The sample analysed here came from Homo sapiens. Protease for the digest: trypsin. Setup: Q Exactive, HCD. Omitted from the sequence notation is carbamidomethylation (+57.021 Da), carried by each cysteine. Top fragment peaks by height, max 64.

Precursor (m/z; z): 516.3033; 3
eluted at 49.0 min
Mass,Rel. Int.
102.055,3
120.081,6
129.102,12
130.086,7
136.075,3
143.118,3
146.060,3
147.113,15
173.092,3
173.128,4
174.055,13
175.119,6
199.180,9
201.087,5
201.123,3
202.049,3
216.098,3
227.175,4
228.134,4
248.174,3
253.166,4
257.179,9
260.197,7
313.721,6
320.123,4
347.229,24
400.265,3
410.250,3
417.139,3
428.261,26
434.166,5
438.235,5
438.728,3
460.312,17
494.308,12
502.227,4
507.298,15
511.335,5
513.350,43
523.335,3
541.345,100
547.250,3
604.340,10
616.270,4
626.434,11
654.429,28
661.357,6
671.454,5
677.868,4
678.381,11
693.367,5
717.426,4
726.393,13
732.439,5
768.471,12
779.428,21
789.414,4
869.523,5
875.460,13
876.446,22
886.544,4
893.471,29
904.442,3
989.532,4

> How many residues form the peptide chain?
A total of 13 residues.

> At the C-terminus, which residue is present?
Lysine (K)

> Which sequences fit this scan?
LRASILNTW[Dioxidation]ISLK
Match probability: 0.90

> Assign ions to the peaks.
129.102 -> y1-18 | 130.086 -> y1-17 | 147.113 -> y1 | 173.128 -> int SI-28 | 199.180 -> int IL-28 | 201.123 -> int SI | 216.098 -> int NT | 227.175 -> int IL | 228.134 -> int LN | 253.166 -> b2-17 | 260.197 -> y2 | 320.123 -> int TW[Dioxidation] | 347.229 -> y3 | 400.265 -> a4 | 410.250 -> b4-18 | 428.261 -> b4 | 434.166 -> int NTW[Dioxidation] | 438.235 -> y7-18^2 | 438.728 -> y7-17^2 | 460.312 -> y4 | 513.350 -> a5 | 523.335 -> b5-18 | 541.345 -> b5 | 547.250 -> int LNTW[Dioxidation] | 626.434 -> a6 | 654.429 -> b6 | 661.357 -> y5-17 | 678.381 -> y5 | 768.471 -> b7 | 779.428 -> y6 | 869.523 -> b8 | 875.460 -> y7-18 | 876.446 -> y7-17 | 893.471 -> y7 | 989.532 -> y8-17

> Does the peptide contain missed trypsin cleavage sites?
Cleavage was missed after R2, for a total of 1.